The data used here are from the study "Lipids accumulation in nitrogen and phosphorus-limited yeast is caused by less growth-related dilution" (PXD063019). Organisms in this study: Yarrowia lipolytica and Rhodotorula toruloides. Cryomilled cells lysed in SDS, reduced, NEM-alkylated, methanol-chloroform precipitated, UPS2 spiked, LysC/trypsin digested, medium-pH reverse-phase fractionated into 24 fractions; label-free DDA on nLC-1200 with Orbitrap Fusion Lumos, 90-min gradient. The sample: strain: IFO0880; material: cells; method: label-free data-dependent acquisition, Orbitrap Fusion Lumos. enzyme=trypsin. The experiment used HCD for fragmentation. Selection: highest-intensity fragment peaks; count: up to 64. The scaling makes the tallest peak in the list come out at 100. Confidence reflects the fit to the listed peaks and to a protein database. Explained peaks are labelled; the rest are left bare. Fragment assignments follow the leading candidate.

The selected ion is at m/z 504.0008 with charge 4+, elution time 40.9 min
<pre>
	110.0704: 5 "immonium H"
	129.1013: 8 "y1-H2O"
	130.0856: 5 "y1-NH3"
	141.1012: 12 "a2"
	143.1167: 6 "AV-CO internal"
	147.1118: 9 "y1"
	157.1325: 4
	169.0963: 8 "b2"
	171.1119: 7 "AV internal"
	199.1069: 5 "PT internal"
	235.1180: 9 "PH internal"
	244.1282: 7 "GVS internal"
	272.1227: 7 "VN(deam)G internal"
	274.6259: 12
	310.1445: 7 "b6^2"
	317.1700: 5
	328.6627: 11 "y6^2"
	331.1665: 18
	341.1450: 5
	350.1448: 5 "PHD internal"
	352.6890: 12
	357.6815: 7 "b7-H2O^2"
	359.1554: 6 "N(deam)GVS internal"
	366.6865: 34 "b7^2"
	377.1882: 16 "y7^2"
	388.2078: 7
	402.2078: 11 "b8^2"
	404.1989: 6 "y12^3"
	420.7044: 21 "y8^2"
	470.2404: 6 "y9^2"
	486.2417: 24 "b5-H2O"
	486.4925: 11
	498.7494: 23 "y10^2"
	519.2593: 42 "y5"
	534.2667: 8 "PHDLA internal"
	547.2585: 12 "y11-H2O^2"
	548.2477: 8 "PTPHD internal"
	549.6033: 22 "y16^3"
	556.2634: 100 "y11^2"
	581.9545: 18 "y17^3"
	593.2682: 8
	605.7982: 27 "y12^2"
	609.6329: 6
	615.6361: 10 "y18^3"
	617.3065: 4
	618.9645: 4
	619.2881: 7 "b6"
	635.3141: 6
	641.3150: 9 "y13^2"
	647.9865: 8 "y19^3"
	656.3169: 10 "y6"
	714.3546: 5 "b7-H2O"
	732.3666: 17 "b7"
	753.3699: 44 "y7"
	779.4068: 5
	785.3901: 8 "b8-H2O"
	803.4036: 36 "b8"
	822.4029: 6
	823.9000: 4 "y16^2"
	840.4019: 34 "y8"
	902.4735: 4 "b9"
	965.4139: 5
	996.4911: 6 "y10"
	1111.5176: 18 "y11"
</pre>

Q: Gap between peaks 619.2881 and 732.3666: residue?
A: The gap amounts to 113.0785; the matching residue is leucine or isoleucine (L/I) at residue mass 113.0841.

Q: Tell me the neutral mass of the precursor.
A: Applying (m/z − 1.00728) × 4 yields 2011.974 Da.

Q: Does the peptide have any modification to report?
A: Yes, this peptide carries deamidation on N10.

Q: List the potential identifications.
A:
#1 APTPHDLAVN(deam)GVSPHPSGMK, probability 99%

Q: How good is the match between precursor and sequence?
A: The m/z calculates to 504.0019, so the error is -2.2 ppm.

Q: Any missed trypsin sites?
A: No, none.